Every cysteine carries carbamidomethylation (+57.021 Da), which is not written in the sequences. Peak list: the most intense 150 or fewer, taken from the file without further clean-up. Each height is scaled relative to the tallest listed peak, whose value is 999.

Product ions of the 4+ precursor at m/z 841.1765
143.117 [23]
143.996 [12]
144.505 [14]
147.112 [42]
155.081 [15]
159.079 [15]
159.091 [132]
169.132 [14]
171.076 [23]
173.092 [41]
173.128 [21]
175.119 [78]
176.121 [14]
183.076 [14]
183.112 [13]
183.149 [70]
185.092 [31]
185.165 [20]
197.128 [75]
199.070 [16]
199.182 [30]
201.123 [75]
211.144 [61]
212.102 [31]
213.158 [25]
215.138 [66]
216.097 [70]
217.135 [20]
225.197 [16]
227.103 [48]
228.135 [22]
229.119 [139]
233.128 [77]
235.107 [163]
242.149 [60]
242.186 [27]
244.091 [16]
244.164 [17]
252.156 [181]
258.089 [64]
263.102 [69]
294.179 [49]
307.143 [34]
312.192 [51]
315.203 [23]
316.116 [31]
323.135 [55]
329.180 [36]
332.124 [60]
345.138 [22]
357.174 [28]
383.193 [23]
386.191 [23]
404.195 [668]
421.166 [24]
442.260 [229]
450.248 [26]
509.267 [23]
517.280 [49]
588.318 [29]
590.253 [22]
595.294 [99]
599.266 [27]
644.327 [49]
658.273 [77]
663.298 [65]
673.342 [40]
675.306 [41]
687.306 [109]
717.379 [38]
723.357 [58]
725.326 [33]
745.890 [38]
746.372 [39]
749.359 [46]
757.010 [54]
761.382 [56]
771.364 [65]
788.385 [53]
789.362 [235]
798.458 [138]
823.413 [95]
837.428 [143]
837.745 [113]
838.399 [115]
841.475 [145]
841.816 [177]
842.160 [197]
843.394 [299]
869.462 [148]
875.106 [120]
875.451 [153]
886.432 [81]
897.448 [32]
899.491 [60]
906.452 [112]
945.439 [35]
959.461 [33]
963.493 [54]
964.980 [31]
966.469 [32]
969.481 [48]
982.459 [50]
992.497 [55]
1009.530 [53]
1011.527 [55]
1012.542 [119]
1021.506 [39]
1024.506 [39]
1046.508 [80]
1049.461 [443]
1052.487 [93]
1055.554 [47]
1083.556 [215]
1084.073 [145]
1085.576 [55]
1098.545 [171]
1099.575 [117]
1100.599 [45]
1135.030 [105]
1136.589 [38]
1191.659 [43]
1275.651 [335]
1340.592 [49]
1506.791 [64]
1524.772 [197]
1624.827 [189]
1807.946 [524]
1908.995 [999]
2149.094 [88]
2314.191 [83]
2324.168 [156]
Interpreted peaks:
y_1 +K: 147.112
y_2 +C: 307.143
y_3 +P: 404.195
y_4 +L: 517.280
y_5 +A: 588.318
y_7 +PL: 798.458
y_8 +T: 899.491
y_8^2: 450.248
y_13: 1524.772
y_16 +ALV: 1807.946
y_17 +T: 1908.995
y_18^2 +L: 1011.527
y_20^2 +GS: 1083.556
b_2 +LK: 242.186
b_7: 789.362
b_9 +PY: 1049.461
b_12 +FGS: 1340.592
y_20-17: 2149.094
b_10-17^2: 590.253
int ITP-18: 294.179
int ITP: 312.192
Putative peptide: LKGCSNEPYFGSLTALVCQHSITPLALPCK
Probability: 0.99
Close rivals: none found
PTMs: only the fixed ones; Monoisotopic mass: 3360.6669 Da; Mass error: +3.0 ppm; Cleavages seen: 15 of 29; Precursor neutral mass: 3360.677 Da; Stretches of unproven order: L1-K2, G3-E7, P8-Y9, G11-S12, A15-V17, C18-I22, P24-L25

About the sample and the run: Organism(s): Homo sapiens. Digestion: trypsin. MS/MS acquired on Q Exactive.